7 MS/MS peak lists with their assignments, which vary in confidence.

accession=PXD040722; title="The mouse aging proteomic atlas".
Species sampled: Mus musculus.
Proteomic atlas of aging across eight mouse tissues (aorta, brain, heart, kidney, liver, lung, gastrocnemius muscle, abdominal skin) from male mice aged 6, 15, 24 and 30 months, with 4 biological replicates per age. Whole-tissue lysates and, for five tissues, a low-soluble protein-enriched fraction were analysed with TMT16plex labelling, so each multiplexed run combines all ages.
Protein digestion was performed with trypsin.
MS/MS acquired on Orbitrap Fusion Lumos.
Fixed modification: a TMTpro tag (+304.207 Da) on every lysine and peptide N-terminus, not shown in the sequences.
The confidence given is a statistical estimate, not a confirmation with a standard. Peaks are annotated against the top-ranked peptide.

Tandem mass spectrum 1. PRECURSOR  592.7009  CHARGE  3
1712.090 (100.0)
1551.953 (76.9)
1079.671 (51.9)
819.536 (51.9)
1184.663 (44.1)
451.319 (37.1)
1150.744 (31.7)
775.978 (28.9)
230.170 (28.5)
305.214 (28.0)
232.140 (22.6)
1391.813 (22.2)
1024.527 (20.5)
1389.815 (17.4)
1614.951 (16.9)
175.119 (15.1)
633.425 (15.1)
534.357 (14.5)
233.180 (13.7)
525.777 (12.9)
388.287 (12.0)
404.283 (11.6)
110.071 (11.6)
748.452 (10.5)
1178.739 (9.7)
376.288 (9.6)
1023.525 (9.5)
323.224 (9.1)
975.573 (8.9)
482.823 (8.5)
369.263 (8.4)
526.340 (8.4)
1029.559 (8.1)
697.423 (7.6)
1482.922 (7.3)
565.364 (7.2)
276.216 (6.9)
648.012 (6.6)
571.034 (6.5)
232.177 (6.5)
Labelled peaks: 451.319 [y_1 +K] | 697.423 [y_3 +VM(ox)] | 369.263 [b_1(2+) +K] | 482.823 [b_3(2+) +NL] | 1079.671 [b_4 +D] | 1178.739 [b_5 +V] | 534.357 [y_2-CH4SO] | 633.425 [y_3-CH4SO] | 748.452 [y_4-CH4SO] | 975.573 [y_6-CH4SO] | 1150.744 [a_5] | 305.214 [tag ion]
Ranked matches: {"KNLDVM(ox)K": 0.75}
Observed mass: 1775.081 Da

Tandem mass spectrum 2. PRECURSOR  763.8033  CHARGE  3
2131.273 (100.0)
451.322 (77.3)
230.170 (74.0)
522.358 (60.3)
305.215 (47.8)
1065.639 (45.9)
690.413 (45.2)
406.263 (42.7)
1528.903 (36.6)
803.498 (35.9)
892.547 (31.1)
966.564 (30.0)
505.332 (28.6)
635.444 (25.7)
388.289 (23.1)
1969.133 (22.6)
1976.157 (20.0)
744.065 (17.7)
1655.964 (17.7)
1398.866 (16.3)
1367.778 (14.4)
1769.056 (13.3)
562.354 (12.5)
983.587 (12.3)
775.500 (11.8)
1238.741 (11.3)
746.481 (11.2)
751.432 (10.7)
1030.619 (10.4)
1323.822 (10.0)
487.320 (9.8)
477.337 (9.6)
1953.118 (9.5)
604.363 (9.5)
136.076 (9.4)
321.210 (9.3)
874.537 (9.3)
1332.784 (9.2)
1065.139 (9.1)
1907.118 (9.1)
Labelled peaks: no assignments
Ranked matches: unassigned
Observed mass: 2288.388 Da

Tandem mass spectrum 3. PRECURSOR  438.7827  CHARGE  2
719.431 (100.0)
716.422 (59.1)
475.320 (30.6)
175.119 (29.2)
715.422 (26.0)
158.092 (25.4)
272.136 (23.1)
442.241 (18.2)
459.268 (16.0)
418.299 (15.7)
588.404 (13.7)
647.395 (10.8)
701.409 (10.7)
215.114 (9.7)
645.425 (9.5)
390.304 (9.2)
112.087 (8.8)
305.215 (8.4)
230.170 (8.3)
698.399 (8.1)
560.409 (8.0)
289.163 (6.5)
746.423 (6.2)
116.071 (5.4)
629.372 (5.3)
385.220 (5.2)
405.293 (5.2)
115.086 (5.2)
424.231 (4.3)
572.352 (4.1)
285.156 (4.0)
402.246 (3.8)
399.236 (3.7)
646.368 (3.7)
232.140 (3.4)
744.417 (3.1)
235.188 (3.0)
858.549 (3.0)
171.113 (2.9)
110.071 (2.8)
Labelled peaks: no assignments
Ranked matches: no confident match
Observed mass: 875.551 Da

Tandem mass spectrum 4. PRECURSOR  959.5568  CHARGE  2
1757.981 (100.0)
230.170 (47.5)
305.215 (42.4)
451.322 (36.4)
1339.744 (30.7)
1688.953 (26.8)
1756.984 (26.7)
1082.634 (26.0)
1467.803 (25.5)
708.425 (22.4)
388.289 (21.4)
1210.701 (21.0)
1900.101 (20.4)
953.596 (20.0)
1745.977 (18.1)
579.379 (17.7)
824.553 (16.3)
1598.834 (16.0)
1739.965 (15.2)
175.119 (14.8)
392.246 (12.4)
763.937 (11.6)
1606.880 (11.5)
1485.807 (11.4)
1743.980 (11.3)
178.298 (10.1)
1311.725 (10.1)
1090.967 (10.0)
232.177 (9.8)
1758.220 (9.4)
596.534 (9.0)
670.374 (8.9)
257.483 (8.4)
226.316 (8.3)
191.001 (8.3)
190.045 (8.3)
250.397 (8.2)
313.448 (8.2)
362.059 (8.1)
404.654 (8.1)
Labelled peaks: 451.322 [y_1 +K] | 579.379 [y_2 +Q] | 708.425 [y_3 +E] | 763.937 [y_7(2+)] | 392.246 [b_1 +S] | 824.553 [b_2 +K] | 953.596 [b_3 +E] | 1082.634 [b_4 +E] | 1210.701 [b_5 +Q] | 1339.744 [b_6 +E] | 670.374 [b_6(2+)] | 1467.803 [b_7 +Q] | 305.215 [tag ion]
Ranked matches: {"SKEEQEQK": 0.95}
Modifications: only the fixed ones
Mass error: +0.1 ppm
Explained intensity: 38%
Observed mass: 1917.099 Da

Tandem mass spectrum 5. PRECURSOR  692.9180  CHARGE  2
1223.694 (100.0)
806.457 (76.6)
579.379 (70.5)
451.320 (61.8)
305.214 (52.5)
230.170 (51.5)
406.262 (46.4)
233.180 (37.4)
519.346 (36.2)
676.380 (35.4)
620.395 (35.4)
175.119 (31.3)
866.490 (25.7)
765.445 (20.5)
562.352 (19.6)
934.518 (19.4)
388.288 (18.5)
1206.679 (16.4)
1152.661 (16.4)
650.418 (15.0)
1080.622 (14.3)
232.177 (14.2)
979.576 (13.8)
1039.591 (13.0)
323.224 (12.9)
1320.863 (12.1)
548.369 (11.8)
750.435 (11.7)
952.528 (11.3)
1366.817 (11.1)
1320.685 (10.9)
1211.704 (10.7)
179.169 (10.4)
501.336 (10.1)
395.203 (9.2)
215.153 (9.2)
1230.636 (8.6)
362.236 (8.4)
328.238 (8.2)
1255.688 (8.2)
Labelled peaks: 451.320 [y_1 +K] | 579.379 [y_2 +Q] | 650.418 [y_3 +A] | 866.490 [y_5 +SE] | 979.576 [y_6 +L] | 406.262 [b_1 +T] | 519.346 [b_2 +L] | 806.457 [b_5 +SEA] | 934.518 [b_6 +Q] | 562.352 [y_2-NH3] | 501.336 [b_2-H2O] | 305.214 [tag ion]
Ranked matches: {"TLSEAQK": 0.75}
Observed mass: 1383.821 Da

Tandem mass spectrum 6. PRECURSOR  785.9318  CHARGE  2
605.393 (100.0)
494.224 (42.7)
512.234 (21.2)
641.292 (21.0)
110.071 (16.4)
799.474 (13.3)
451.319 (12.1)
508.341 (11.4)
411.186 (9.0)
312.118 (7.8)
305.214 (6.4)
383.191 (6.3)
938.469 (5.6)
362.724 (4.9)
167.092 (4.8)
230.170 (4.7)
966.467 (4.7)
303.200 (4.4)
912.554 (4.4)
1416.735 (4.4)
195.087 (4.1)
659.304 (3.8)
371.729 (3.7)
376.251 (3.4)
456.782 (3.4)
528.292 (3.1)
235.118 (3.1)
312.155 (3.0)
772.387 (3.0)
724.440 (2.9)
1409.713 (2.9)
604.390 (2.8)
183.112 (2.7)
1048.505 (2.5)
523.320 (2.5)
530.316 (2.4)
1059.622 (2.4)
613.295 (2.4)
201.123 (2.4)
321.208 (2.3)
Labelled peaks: no assignments
Ranked matches: unidentified
Observed mass: 1569.849 Da

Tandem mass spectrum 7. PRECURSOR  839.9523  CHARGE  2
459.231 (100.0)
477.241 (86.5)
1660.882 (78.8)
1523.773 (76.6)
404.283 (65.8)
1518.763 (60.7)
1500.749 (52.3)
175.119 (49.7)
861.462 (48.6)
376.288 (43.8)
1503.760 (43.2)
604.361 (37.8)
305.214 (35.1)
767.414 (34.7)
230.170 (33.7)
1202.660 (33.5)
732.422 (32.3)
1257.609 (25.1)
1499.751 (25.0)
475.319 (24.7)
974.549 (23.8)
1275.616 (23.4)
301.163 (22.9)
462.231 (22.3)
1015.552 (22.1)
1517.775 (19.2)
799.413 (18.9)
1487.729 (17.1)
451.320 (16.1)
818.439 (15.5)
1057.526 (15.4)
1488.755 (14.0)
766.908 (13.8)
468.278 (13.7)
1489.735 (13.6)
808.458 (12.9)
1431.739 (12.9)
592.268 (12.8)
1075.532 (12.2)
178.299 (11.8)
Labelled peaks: no assignments
Ranked matches: no reliable match
Observed mass: 1677.890 Da